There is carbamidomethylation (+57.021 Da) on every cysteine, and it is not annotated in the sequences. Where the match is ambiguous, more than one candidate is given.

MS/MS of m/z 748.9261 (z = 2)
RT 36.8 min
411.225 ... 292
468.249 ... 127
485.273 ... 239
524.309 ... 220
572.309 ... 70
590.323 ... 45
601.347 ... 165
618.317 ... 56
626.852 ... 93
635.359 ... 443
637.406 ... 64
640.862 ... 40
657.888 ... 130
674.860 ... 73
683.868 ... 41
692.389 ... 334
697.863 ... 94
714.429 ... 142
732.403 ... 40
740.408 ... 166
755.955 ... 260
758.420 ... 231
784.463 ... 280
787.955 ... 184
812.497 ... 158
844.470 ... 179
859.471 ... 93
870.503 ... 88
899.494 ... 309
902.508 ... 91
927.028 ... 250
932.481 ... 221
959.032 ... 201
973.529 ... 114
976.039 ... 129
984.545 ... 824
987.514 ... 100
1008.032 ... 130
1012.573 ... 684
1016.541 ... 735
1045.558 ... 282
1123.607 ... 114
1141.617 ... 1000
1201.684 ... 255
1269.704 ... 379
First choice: LNKELDFILTYK
Probability: 99%
Error: +6.0 ppm; Explained intensity: 44%; Cleavages seen: 7 of 11; Measured neutral mass: 1495.838 Da; Order not fixed by the main ion series: L1-N2, F7-I8, T10-K12
Peak labels:
y3 411.225
y4 524.309
y6 784.463
y7 899.494
y8 1012.573
y9 1141.617
y10 1269.704
y10^2 635.359
b4 485.273
b8 973.529
y9-H2O 1123.607
y10-NH3^2 626.852
y11-NH3^2 683.868
b4-NH3 468.249
precursor-NH3^2 740.408

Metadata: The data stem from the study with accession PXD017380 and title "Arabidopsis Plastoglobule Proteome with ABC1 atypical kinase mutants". The material is from Arabidopsis thaliana. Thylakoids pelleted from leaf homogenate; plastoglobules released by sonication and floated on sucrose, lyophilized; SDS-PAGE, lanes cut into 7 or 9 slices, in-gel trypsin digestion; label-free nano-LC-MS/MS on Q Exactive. Sample conditions: strain: Col-0; time: 2.5 weeks growth; medium: soil, 16 hour photoperiod. Digestion of the proteins employed trypsin. Spectra from Q Exactive.